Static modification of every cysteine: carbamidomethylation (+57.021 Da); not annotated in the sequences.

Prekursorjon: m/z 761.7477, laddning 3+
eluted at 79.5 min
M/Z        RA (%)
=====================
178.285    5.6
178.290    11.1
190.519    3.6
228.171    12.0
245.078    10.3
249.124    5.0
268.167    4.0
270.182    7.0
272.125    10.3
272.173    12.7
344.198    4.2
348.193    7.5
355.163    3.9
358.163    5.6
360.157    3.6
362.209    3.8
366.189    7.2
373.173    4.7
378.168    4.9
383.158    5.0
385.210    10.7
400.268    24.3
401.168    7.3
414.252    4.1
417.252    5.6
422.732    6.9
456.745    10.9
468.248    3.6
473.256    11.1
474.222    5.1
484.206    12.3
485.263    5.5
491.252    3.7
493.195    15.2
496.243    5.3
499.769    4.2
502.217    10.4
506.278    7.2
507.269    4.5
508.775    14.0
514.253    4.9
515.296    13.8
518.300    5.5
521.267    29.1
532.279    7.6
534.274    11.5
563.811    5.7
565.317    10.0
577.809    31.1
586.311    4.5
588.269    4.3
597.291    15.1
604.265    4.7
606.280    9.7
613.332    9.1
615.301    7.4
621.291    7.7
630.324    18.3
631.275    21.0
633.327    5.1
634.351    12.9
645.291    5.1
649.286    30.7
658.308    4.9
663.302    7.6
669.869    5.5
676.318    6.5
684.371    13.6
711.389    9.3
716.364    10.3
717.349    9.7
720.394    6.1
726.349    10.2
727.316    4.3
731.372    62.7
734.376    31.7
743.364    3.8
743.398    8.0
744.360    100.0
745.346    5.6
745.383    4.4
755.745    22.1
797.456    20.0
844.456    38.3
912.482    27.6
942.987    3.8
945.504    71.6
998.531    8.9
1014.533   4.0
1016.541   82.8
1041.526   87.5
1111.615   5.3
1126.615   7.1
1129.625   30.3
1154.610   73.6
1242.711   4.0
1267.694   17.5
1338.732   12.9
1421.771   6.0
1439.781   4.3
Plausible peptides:
1. VRDIEALDELLATLTDDKPR (confidence 0.99)
Modified residues: none; Formula: C98H167N27O35; Error: +4.1 ppm; Matched intensity: 60%; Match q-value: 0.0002; Protein: 7-carboxy-7-deazaguanine synthase (queE, P64555); Organism: Escherichia coli; Residues the ladder does not order: V1-R2, D3-E5, P19-R20
Labelled peaks:
ion	m/z
b_9	1041.526
y_9	1016.541
b_10	1154.610
y_8	945.504
y_6	731.372
y_7	844.456
b_10(2+)	577.809
y_10	1129.625
b_9(2+)	521.267
b_8	912.482
y_3	400.268
p-18(3+)	755.745
b_7	797.456
y_5	630.324
b_11	1267.694
y_9(2+)	508.775
y_4	515.296
b_6	684.371
b_11(2+)	634.351
b_12	1338.732
y_2	272.173
y_8(2+)	473.256
b_8(2+)	456.745
DE internal	245.078
y_10(2+)	565.317
b_13-18(2+)	711.389
b_5	613.332
y_9-18	998.531
y_6(2+)	366.189
a_10	1126.615
y_7(2+)	422.732
b_13(2+)	720.394
b_13-18	1421.771
DIE internal	358.163
b_12(2+)	669.869
y_10-18	1111.615
b_13	1439.781
y_9-18(2+)	499.769
y_18(2+)	1014.533
y_11	1242.711

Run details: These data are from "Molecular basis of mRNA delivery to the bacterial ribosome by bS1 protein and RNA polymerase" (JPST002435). The sample originates from Escherichia coli. Experimental condition: fraction: peptide SEC fraction 7. Proteins were proteolysed with trypsin. Tandem mass spectra were obtained on Orbitrap Fusion Lumos by means of HCD fragmentation.